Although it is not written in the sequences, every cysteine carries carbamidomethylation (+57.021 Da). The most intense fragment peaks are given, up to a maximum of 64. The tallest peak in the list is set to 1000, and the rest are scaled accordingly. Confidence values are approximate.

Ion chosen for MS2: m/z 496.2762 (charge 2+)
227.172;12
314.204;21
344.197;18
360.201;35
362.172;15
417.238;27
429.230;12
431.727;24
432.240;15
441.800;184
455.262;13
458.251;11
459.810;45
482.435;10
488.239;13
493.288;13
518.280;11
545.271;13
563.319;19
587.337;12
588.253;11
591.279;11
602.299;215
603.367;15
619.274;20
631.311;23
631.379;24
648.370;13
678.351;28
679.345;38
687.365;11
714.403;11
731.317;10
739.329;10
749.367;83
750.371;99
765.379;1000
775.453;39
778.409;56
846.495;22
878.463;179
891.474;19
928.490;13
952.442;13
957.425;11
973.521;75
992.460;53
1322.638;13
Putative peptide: IISDAMK(+86.04)K (75%) / IISDAMKK(+86.04) (10%)
Same sequence; the site is what is uncertain.
Protein's organism: Mus musculus; Observed mass: 990.538 Da
Peak assignments, assuming the first: 563.319 y4+ | 678.351 y5+ | 765.379 y6+ | 878.463 y7+ | 227.172 b2+ | 314.204 b3+ | 429.230 b4+ | 631.311 b6+

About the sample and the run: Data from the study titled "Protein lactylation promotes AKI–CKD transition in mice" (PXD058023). The sample comes from Mus musculus. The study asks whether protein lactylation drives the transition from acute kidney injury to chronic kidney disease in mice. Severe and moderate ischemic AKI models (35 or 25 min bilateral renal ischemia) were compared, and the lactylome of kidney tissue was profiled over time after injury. The sample: material: kidney. Digestion: trypsin. Instrument for these spectra: timsTOF Pro. Peaks come from MaxQuant's processed lists, in which most multiply charged fragments are given as 1+.